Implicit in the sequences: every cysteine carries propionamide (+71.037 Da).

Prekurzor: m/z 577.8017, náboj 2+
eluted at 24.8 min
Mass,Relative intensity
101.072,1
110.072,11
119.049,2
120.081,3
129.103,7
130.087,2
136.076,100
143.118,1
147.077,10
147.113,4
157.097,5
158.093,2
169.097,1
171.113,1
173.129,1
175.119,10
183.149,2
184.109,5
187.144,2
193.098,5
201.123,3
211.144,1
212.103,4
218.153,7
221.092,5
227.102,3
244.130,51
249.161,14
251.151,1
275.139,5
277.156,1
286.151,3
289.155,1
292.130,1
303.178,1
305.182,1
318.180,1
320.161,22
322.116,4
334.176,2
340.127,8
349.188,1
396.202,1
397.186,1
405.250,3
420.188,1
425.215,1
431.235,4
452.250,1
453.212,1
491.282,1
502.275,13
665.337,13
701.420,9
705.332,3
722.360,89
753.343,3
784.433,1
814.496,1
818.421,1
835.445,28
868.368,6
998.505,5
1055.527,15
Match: VGYIGYAQQR, probability 0.99
PTMs: none | Formula: C52H79N15O15 | Calculated mass: 1153.5880 Da | Matched intensity: 68% | Cleavages seen: 9 of 9 | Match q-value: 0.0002 | Observed mass: 1153.589 Da | Stretches of unproven order: none
Identified fragments: 101.072 immonium Q | 129.103 a2 | 136.076 immonium Y | 143.118 int(IG-CO) | 157.097 b2 | 158.093 y1-NH3 | 171.113 int(IG) | 175.119 y1 | 193.098 int(GY-CO) | 221.092 int(GY) | 249.161 int(YI-CO) | 277.156 int(YI) | 286.151 y2-NH3 | 292.130 int(GYA) | 303.178 y2 | 320.161 b3 | 334.176 int(GYI) | 420.188 int(GYAQ) | 431.235 y3 | 502.275 y4 | 665.337 y5 | 705.332 y6-NH3 | 722.360 y6 | 818.421 y7-NH3 | 835.445 y7 | 998.505 y8 | 1055.527 y9
Likely co-fragmented peptide: DSHLPISGSIK [z=2] - 147.113 y1 | 340.127 b3 | 453.212 b4 | 491.282 y5 | 701.420 y7

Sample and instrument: The sample was digested using trypsin. Mass spectrometer: Q Exactive.